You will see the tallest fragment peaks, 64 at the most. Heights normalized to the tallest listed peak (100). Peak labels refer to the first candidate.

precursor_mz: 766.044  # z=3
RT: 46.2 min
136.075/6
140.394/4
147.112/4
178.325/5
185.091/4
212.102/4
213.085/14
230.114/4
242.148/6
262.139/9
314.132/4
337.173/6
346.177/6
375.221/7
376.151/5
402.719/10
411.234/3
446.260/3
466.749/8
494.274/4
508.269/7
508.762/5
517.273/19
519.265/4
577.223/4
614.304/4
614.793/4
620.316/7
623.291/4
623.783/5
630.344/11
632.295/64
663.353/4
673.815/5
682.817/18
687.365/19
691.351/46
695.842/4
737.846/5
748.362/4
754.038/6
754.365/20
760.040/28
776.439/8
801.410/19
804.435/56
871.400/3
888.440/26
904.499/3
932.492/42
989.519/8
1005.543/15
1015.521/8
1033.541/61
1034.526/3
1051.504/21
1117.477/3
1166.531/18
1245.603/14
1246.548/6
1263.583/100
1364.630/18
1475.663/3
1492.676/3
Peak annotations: 1263.583 [y12], 632.295 [y12²⁺], 1033.541 [b9], 804.435 [b7], 691.351 [b6], 932.492 [b8], 760.040 [precursor-H2O³⁺], 888.440 [y9], 1051.504 [y10], 517.273 [b9²⁺], 687.365 [y7], 801.410 [y8], 682.817 [y13²⁺], 1364.630 [y13], 1166.531 [y11], 1005.543 [a9], 213.085 [internal PD], 630.344 [y6], 402.719 [b7²⁺], 262.139 [y2], 1015.521 [b9-H2O], 776.439 [a7], 466.749 [b8²⁺], 508.269 [b9-H2O²⁺], 620.316 [b5], 375.221 [y3], 337.173 [b6-H2O²⁺], 346.177 [b6²⁺], 242.148 [internal IQ], 136.075 [imm(Y)], 1246.548 [y12-NH3], 673.815 [y13-H2O²⁺], 376.151 [internal PDY], 508.762 [b9-NH3²⁺], 623.783 [y12-NH3²⁺], 737.846 [y14-H2O²⁺], 185.091 [internal PS], 577.223 [internal PDYSN], 519.265 [b4], 230.114 [internal QT], 623.291 [y12-H2O²⁺], 695.842 [b12-H2O²⁺], 748.362 [b13²⁺], 212.102 [internal QT-H2O], 147.112 [y1], 663.353 [a6], 614.304 [b11-H2O²⁺], 314.132 [internal TPD], 446.260 [y4], 1492.676 [y14], 1475.663 [y14-NH3], 904.499 [a8]
Sequence: ARYQTAIQTPDYSNGPSALDK - near certain, 99%
Mods: none
Molecular formula: C99H154N28O35
Monoisotopic mass: 2295.1131 Da

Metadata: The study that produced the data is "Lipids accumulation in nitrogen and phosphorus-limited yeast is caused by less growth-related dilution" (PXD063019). The study's record names Yarrowia lipolytica and Rhodotorula toruloides. Recorded for this sample: strain: IFO0880; material: cells; method: label-free data-dependent acquisition, Orbitrap Fusion Lumos. Proteolytic enzyme: trypsin. Fragmentation method: HCD.